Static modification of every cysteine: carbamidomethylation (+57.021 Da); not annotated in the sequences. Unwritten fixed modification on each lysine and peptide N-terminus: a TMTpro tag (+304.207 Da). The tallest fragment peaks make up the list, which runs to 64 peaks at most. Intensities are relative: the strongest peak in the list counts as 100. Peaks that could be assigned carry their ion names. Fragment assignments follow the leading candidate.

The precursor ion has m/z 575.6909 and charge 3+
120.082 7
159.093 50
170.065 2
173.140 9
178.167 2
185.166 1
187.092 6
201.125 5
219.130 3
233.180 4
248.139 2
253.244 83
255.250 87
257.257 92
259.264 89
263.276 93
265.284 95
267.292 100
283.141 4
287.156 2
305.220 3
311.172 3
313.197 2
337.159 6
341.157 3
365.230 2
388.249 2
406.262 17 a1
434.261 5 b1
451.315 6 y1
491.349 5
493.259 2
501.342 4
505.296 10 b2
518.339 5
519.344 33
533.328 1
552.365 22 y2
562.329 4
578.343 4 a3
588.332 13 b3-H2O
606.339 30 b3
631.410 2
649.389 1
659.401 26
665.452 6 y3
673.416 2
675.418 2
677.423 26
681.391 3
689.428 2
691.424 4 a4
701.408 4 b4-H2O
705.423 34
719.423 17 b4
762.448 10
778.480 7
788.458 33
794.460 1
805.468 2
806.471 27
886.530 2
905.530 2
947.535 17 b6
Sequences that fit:
- EATIIDILTK | 90%
Modifications: only the fixed ones | Molecular formula: C66[13C]14H139N13[15N]4O23 | Error: -4.2 ppm | Intensity explained: 13% | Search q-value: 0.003 | Observed mass: 1724.051 Da | Termini: one end was not made by the enzyme | Residues whose order the peaks leave open: I5-D6

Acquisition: Sample: Cricetulus griseus. Peptides were generated by digestion with trypsin. The experiment used timsTOF Pro as its mass spectrometer.